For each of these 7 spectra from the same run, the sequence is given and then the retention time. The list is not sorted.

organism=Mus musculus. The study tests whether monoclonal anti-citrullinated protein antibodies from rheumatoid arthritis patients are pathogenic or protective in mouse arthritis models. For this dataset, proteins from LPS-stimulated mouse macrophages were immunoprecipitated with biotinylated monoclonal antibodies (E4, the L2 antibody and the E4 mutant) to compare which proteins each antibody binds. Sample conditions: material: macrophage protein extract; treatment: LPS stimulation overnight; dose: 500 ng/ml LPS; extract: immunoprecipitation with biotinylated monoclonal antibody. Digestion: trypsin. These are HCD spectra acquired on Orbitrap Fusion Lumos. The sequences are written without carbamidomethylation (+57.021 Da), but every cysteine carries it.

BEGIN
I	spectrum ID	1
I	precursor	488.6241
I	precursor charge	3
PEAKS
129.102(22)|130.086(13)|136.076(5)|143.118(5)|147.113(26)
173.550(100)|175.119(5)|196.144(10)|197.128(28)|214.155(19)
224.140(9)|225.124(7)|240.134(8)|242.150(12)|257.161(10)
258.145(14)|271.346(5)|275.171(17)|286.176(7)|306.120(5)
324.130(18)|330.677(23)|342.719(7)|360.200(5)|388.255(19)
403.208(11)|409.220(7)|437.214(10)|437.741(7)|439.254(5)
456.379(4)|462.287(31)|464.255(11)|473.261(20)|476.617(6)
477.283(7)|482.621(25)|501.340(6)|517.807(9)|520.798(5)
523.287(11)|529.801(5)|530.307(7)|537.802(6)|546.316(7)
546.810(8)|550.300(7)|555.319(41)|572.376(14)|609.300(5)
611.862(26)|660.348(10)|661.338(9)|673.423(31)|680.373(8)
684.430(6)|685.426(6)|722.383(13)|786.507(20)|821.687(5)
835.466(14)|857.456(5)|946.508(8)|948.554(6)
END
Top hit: QLLGEHLTAILQK (very strong, 99%)
Ions assigned:
y1 147.113
y2 275.171
y3 388.255
y4 501.340
y5 572.376
y6 673.423
y7 786.507
y8^2 462.287
y10^2 555.319
y11^2 611.862
b2 242.150
y1-H2O 129.102
y1-NH3 130.086
y2-H2O 257.161
y2-NH3 258.145
y9-H2O^2 517.807
y10-H2O^2 546.316
y10-NH3^2 546.810
b2-H2O 224.140
b2-NH3 225.124
b5-H2O 523.287
b6-H2O 660.348
b6-H2O^2 330.677
b8-H2O^2 437.741
b9-H2O^2 473.261
b10-H2O^2 529.801
a2 214.155
parent-H2O^3 482.621
internal-LTA 286.176
internal-GEH-H2O 306.120
internal-GEH 324.130
internal-LGEH 437.214
b10-H2O^2 isotope 530.307
Eluted at 47.9 min

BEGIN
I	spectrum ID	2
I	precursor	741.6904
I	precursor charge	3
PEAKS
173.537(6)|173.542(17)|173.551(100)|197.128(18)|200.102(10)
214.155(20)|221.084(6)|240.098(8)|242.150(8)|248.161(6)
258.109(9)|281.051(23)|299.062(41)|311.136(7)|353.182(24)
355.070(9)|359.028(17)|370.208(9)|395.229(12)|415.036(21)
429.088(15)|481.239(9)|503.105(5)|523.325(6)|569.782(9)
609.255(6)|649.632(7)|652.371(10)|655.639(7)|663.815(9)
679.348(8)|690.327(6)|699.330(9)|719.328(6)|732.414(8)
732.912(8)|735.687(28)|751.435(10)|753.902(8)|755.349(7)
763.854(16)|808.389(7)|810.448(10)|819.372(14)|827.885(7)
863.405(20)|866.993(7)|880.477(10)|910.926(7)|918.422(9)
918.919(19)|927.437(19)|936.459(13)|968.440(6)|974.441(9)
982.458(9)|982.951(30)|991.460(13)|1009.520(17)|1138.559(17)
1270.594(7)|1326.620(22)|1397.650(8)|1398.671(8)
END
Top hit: QLQQAQEAGMEEEVEKFTK (very strong, 99%)
Ions assigned:
y2 248.161
y3 395.229
y4 523.325
y5 652.371
y6 751.435
y7 880.477
y8 1009.520
y9 1138.559
y9^2 569.782
y11 1326.620
y11^2 663.815
y12 1397.650
y12^2 699.330
y13^2 763.854
y14^2 827.885
y15^2 863.405
y16^2 927.437
y17^2 991.460
b2 242.150
b3 370.208
y12-H2O^2 690.327
y13-NH3^2 755.349
y14-NH3^2 819.372
y16-H2O^2 918.422
y16-NH3^2 918.919
y17-H2O^2 982.458
y17-NH3^2 982.951
b3-NH3 353.182
b4-NH3 481.239
b6-H2O 679.348
b7-H2O 808.389
b9-H2O 936.459
a2 214.155
parent-H2O^3 735.687
internal-QA 200.102
internal-QE-H2O 240.098
internal-QE 258.109
Eluted at 46.3 min

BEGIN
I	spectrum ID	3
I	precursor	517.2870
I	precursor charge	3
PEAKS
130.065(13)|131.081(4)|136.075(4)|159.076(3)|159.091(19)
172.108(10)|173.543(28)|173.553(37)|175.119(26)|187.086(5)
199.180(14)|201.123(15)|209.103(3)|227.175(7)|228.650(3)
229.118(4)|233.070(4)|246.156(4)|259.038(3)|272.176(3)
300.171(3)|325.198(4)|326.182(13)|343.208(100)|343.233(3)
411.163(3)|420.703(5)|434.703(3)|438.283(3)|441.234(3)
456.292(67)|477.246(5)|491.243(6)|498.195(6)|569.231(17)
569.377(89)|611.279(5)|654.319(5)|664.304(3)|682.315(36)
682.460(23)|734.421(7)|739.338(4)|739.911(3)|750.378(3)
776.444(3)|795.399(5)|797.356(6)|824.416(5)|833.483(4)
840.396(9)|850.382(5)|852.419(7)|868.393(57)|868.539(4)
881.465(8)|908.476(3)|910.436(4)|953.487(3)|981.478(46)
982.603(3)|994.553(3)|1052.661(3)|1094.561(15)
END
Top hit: ASSDHALWLLLPAR (very strong, 99%)
Ions assigned:
y1 175.119
y2 246.156
y3 343.208
y3^2 172.108
y4 456.292
y4^2 228.650
y5 569.377
y6 682.460
y7 868.539
y9 1052.661
y13^2 739.911
b2 159.076
b5 498.195
b6 569.231
b7 682.315
b8 868.393
b8^2 434.703
b9 981.478
b9^2 491.243
b10 1094.561
y3-H2O 325.198
y3-NH3 326.182
y4-H2O 438.283
b7-H2O 664.304
b8-H2O 850.382
a2 131.081
a7 654.319
a8 840.396
a9 953.487
internal-LL-CO 199.180
internal-HA 209.103
internal-LL 227.175
internal-LW-CO 272.176
internal-LW 300.171
internal-SDHA 411.163
imm W 159.091
Eluted at 58.0 min

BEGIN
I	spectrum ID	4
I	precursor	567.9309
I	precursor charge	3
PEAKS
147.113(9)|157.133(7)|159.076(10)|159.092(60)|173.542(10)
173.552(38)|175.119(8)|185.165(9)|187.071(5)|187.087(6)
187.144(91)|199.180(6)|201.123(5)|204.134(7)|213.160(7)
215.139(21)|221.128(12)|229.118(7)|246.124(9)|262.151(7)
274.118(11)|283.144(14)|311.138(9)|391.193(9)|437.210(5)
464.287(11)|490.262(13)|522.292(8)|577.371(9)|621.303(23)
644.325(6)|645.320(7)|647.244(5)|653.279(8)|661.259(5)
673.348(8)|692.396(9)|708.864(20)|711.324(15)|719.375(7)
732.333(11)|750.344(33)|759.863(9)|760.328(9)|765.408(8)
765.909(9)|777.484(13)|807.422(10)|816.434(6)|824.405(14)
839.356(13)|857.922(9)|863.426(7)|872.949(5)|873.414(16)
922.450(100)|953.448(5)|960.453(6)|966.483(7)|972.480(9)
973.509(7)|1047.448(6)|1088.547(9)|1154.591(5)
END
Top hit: WHNSQWLEMVESR (very strong, 99%)
Ions assigned:
y1 175.119
y2 262.151
y3 391.193
y4 490.262
y5 621.303
y6 750.344
y7 863.426
b5 653.279
b6 839.356
y6-H2O 732.333
imm W 159.092
Eluted at 49.5 min

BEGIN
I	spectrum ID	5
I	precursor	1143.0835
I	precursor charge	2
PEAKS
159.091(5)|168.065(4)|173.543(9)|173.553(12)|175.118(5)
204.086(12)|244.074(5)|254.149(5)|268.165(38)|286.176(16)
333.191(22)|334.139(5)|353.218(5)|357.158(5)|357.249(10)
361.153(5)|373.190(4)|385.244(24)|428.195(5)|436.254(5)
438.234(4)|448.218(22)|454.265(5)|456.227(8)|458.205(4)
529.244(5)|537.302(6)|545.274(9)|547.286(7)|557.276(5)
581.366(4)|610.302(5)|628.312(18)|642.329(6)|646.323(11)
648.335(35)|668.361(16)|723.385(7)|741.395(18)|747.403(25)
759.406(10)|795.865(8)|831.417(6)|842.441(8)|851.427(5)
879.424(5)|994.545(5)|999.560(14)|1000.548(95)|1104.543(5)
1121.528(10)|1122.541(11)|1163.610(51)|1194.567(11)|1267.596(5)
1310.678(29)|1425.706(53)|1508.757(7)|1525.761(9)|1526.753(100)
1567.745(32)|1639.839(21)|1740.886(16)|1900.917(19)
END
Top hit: ATLVCTITDFYPGVVTVDWK (very strong, 99%)
Ions assigned:
y2 333.191
y3 448.218
y4 547.286
y5 648.335
y6 747.403
y9 1000.548
y10 1163.610
y11 1310.678
y12 1425.706
y13 1526.753
y14 1639.839
y15 1740.886
y16 1900.917
b3 286.176
b4 385.244
b5 545.274
b6 646.323
b7 759.406
b10 1122.541
b3-H2O 268.165
b6-H2O 628.312
b7-H2O 741.395
b8-H2O 842.441
b10-H2O 1104.543
b11-H2O 1267.596
a4 357.249
internal-PGV 254.149
internal-PGVV 353.218
internal-VCT 361.153
internal-LVC 373.190
internal-PGVVT 454.265
imm W 159.091
Eluted at 68.9 min

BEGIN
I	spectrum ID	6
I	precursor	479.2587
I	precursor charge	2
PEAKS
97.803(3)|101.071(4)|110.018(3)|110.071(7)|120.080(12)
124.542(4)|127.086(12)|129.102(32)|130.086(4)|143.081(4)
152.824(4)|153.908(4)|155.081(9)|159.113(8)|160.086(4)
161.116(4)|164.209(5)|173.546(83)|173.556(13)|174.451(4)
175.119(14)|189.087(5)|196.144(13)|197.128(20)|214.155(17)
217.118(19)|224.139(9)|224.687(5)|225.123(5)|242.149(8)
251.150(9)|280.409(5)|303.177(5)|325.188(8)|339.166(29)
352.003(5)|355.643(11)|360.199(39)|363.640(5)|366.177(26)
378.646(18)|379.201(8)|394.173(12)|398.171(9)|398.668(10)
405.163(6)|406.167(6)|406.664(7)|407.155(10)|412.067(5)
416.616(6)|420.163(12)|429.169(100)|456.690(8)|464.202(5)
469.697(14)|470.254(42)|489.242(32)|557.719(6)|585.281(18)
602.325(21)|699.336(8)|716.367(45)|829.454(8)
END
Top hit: QLNLEGQR (very strong, 99%)
Ions assigned:
y1 175.119
y2 303.177
y3 360.199
y4 489.242
y5 602.325
y6 716.367
y7 829.454
b2 242.149
y6-NH3 699.336
b2-H2O 224.139
b2-NH3 225.123
b3-NH3 339.166
a1 101.071
a2 214.155
parent-H2O^2 470.254
Eluted at 25.2 min

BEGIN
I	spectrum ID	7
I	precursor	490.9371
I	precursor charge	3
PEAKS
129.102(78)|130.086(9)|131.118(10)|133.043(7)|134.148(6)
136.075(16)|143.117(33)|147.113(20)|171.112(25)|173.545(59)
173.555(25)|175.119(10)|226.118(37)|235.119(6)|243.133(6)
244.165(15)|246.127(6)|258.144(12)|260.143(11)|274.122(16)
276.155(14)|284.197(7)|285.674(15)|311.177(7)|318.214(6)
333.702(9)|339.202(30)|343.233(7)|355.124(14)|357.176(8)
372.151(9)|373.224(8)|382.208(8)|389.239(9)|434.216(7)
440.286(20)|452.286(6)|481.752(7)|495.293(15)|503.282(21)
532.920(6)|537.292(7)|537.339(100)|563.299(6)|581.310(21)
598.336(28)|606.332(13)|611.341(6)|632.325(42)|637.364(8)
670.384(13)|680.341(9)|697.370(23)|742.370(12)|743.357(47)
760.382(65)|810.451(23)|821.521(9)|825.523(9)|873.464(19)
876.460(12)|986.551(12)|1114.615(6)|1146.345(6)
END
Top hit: MKPQLLQENLEK (very strong, 99%)
Ions assigned:
y1 147.113
y2 276.155
y3 389.239
y4 503.282
y5 632.325
y6 760.382
y7 873.464
y8 986.551
y9 1114.615
y10^2 606.332
y11^2 670.384
b2 260.143
b4^2 243.133
b5 598.336
y1-H2O 129.102
y1-NH3 130.086
y2-H2O 258.144
y6-H2O 742.370
y6-NH3 743.357
b5-NH3 581.310
internal-PQL 339.202
internal-ENL 357.176
internal-QEN 372.151
internal-PQLL 452.286
Probably mixed in: AVLCPPPVK, charge 2, m/z 490.78; its peaks: b2 171.112, b3 284.197, y3 343.233, y4 440.286, y5 537.339, y6 697.370, y7 810.451
Eluted at 33.8 min